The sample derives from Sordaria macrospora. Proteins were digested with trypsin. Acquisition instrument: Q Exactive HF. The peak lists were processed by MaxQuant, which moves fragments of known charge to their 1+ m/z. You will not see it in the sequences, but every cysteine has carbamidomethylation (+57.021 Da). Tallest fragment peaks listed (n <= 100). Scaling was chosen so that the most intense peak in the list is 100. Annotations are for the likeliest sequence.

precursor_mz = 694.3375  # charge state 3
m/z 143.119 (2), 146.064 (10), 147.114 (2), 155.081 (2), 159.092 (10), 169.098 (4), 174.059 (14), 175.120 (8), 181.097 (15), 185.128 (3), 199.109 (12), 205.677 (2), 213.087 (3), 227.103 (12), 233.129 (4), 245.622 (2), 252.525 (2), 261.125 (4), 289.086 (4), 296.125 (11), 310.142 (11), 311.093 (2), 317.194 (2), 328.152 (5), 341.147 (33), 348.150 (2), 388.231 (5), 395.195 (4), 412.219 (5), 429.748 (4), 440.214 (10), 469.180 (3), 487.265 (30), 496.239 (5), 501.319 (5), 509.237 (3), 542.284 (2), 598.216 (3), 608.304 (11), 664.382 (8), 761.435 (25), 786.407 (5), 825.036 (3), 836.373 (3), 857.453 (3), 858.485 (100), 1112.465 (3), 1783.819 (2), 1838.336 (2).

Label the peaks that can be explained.
175.120 (y1 +R), 317.194 (y3 +AA), 388.231 (y4 +A), 501.319 (y5 +I), 664.382 (y6 +Y), 761.435 (y7 +P), 858.485 (y8 +P), 429.748 (y8^2), 174.059 (b1 +(+42.01)-M), 289.086 (b2 +D), 469.180 (b4-H2O), 598.216 (b5-H2O), 146.064 (a1), 169.098 (internal PA), 181.097 (internal PT-H2O), 185.128 (internal IA), 199.109 (internal PT), 213.087 (internal DP), 227.103 (internal EP), 233.129 (internal PY-CO), 261.125 (internal PY), 310.142 (internal PTE-H2O), 328.152 (internal PTE), 341.147 (internal PEN), 395.195 (internal EPAP), 440.214 (internal PENV), 509.237 (internal PAPEN), 608.304 (internal PAPENV)

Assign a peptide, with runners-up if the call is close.
1. (+42.01)-MDPTEPAPENVPPYIAAAR [99%]

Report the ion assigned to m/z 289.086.
Assignment for m/z 289.086: b2, i.e. the first 2 residues (MD), charge 1+.

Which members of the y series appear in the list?
y1, y3, y4, y5, y6, y7 and y8.